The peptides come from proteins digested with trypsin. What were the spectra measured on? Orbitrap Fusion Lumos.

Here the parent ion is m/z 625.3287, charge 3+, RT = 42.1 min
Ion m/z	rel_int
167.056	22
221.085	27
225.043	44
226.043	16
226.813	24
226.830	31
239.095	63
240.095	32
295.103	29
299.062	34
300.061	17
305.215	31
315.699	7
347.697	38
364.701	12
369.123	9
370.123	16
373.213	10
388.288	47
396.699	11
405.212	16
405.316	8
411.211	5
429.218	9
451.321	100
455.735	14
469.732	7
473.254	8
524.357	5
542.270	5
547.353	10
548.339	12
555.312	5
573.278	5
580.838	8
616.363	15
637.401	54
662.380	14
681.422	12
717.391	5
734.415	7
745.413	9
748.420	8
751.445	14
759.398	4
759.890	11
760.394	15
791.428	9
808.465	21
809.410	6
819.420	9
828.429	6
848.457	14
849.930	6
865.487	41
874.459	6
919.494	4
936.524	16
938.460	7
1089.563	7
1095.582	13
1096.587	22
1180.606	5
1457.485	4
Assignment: M(+15.99)NK(+304.21)DEAGGNWK(+304.21) [99%]
Molecular formula: C68[13C]14H130N18[15N]4O25S | Calculated mass: 1872.9649 Da | Order taken from the database: M1-K3
Fragment assignments:
451.321: y1
637.401: y2
751.445: y3
808.465: y4
865.487: y5
936.524: y6
347.697: b3++
809.410: b4
405.212: b4++
938.460: b5
469.732: b5++
734.415: y3-NH3
848.457: y5-NH3
919.494: y6-NH3
745.413: b4-CH4SO
396.699: b4-NH3++
874.459: b5-CH4SO
662.380: NK(+304.21)D internal
748.420: K(+304.21)DEA internal
791.428: NK(+304.21)DE internal
305.215: whole tag